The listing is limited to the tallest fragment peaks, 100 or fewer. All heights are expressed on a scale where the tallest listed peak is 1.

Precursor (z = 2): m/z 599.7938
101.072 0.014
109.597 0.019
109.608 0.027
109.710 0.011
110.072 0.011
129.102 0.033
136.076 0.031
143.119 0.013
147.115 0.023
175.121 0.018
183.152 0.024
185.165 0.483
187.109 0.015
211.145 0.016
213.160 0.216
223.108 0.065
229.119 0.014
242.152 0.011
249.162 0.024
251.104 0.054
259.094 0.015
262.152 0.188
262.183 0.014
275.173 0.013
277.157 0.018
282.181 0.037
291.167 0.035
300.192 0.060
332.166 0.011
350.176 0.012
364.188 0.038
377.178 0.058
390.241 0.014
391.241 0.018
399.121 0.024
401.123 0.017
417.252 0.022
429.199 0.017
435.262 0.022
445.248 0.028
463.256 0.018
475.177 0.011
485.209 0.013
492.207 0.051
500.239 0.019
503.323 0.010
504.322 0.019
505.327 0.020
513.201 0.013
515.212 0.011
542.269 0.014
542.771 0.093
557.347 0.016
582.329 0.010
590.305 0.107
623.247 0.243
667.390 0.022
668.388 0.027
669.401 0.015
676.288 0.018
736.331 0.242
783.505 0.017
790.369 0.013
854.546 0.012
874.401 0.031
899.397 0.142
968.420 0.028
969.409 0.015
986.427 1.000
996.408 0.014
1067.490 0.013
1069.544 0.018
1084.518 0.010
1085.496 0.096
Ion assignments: y1 +R (175.121) | y2 +S (262.152) | y3 +D (377.178) | y4 +D (492.207) | y5 +M (623.247) | y6 +I (736.331) | y7 +Y (899.397) | y8 +S (986.427) | y9 +V (1085.496) | b2 +IV (213.160) | b3 +S (300.192) | b4 +Y (463.256) | y4-NH3 (475.177) | y8-H2O (968.420) | y8-NH3 (969.409) | y8-NH3^2+ (485.209) | y9-H2O (1067.490) | b3-H2O (282.181) | b4-H2O (445.248) | a2 (185.165) | a4 (435.262) | int(VS) (187.109) | int(SY-CO) (223.108) | int(YI-CO) (249.162) | int(SY) (251.104) | int(YI) (277.157) | int(SYI) (364.188) | Y immonium (136.076)
Candidate peptides:
  IVSYIMDDSR, probability 99%
Calculated mass: 1197.5700 Da
Precursor error: +2.6 ppm
Backbone bonds with an ion: 9 of 9
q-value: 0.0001
From protein: Putative SSU ribosomal protein S6 modification protein (rimK, Q6M036)
Protein's organism: Methanococcus maripaludis
Measured neutral mass: 1197.573 Da
Residues the ladder does not order: none

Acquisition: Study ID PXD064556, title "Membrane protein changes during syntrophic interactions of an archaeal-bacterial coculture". Species listed for the study: Nitratidesulfovibrio vulgaris str. Hildenborough and Methanococcus maripaludis S2. Recorded for this sample: treatment: monoculture; material: whole cells; medium: CCMA medium, anaerobic, 37 °C; time: stationary phase. Protein cleavage by trypsin. Which instrument and fragmentation? Orbitrap Exploris 480 and HCD.